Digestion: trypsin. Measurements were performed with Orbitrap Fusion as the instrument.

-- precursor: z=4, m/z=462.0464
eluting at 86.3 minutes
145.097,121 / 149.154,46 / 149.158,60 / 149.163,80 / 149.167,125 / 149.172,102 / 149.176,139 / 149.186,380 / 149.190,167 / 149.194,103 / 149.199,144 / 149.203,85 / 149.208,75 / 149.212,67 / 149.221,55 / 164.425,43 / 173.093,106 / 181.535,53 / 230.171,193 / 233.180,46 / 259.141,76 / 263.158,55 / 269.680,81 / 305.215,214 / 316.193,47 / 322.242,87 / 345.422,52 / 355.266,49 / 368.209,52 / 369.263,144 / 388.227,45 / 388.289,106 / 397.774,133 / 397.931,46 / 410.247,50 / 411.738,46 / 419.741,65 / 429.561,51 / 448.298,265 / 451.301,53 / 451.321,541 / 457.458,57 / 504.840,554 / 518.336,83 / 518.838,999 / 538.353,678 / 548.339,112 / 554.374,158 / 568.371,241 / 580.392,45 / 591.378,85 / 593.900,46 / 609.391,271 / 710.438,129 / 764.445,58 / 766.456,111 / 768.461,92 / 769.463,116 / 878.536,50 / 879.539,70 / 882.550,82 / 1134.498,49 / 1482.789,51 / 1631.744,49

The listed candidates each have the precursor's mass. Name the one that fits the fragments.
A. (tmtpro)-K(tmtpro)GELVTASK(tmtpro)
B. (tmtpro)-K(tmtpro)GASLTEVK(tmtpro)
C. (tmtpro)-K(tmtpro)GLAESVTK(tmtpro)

(tmtpro)-K(tmtpro)GELVTASK(tmtpro), choice A.

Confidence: near certain
Assignments:
mz,ion
518.84,b4++
538.35,y2
451.32,y1
609.39,y3
568.37,b5++
305.22,cleaved tag
369.26,b1++
397.77,b2++
710.44,y4
591.38,y3-H2O
269.68,y2++